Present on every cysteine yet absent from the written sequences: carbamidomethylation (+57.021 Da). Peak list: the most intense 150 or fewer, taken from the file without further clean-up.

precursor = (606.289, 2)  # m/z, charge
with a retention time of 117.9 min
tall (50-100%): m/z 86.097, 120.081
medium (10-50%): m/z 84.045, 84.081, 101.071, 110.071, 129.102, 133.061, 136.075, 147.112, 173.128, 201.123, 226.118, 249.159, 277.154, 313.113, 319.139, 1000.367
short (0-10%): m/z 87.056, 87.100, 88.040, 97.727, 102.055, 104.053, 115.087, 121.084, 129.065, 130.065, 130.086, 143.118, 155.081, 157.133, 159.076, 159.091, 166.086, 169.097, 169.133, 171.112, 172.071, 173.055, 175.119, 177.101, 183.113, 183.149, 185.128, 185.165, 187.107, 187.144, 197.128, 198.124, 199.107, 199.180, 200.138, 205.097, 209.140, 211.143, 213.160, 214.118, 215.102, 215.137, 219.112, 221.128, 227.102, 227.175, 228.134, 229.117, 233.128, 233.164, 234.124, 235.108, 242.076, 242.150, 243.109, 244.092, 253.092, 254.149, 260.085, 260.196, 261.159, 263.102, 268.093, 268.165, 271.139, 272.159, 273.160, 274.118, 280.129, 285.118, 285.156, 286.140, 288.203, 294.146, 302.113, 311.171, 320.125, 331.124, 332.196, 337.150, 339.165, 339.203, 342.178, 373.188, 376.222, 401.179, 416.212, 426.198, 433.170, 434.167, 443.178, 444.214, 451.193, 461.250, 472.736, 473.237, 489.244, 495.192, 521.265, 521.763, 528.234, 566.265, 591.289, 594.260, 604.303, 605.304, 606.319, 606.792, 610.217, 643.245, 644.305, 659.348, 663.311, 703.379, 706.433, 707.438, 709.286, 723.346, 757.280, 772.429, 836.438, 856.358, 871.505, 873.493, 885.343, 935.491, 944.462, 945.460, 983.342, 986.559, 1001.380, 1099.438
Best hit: GDSALFAVNGFN
Confidence: fairly confident
Elemental formula: C54H78N14O18
Theoretical neutral mass: 1210.5619 Da
Intensity explained: 34%
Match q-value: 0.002
Precursor neutral mass: 1210.563 Da
Peptide ends: one end was not made by the enzyme
Stretches of unproven order: G1-D2, L5-V8
Assignments:
m/z 133.061: y1
m/z 280.129: y2
m/z 337.150: y3
m/z 451.193: y4
m/z 173.055: b2
m/z 260.085: b3
m/z 331.124: b4
m/z 263.102: y2-NH3
m/z 319.139: y3-H2O
m/z 320.125: y3-NH3
m/z 434.167: y4-NH3
m/z 242.076: b3-H2O
m/z 313.113: b4-H2O
m/z 426.198: b5-H2O
m/z 644.305: b7-H2O
m/z 254.149: int SAL-H2O
m/z 271.139: int VNG
m/z 272.159: int SAL
m/z 285.156: int AVN
m/z 332.196: int ALF
m/z 342.178: int AVNG
m/z 86.097: imm L/I
m/z 87.056: imm N
m/z 88.040: imm D
m/z 120.081: imm F
m/z 87.100: imm L/I iso1
m/z 121.084: imm F iso1

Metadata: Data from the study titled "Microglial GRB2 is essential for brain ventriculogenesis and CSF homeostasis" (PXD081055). Sample: Mus musculus. Recorded for this sample: material: whole brain; genotype: wild type (Grb2 fl/fl control). For digestion, trypsin was used. Fragmentation by HCD; spectra measured on Q Exactive Plus.